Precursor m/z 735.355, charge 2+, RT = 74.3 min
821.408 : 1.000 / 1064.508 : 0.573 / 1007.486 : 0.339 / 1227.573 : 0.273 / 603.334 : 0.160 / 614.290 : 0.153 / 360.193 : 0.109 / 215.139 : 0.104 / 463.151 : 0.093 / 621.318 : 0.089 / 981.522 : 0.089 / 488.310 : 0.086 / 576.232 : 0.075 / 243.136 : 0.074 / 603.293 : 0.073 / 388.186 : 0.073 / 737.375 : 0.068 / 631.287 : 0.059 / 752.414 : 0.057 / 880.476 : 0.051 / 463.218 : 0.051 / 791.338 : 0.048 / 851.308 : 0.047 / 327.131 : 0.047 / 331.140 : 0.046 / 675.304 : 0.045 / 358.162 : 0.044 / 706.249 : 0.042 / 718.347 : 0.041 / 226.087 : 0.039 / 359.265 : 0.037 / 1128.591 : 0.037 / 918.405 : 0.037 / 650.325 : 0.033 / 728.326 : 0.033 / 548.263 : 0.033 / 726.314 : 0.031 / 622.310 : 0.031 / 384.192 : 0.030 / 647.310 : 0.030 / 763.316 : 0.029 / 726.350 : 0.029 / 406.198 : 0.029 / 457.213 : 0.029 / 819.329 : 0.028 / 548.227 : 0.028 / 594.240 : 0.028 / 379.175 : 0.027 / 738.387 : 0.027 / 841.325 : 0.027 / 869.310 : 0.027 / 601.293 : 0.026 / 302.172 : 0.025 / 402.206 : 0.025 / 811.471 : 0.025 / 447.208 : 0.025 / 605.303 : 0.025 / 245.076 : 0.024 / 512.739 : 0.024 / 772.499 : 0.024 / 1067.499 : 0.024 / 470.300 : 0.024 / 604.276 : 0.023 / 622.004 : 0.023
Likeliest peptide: ELYGWSMDEIVK (confidence 99%)
Formula: C67H100N14O21S
Monoisotopic mass: 1468.6908 Da
Bonds covered: 7 of 11
Precursor neutral mass: 1468.695 Da
Assignments: a2 215.139, b2 243.136, int(DE) 245.076, int(GWS) 331.140, int(DEI) 358.162, y3 359.265, b3-18 388.186, y7-18(2+) 402.206, b3 406.198, int(SMDE) 463.151, b4 463.218, y4-18 470.300, y4 488.310, y5 603.334, y10(2+) 614.290, b5-18 631.287, precursor-18(2+) 726.350, y7 821.408, y8 1007.486, y9 1064.508, y10 1227.573

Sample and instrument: The sample was prepared from Adineta vaga. For digestion, trypsin was used. Measurements were performed with timsTOF Pro as the instrument.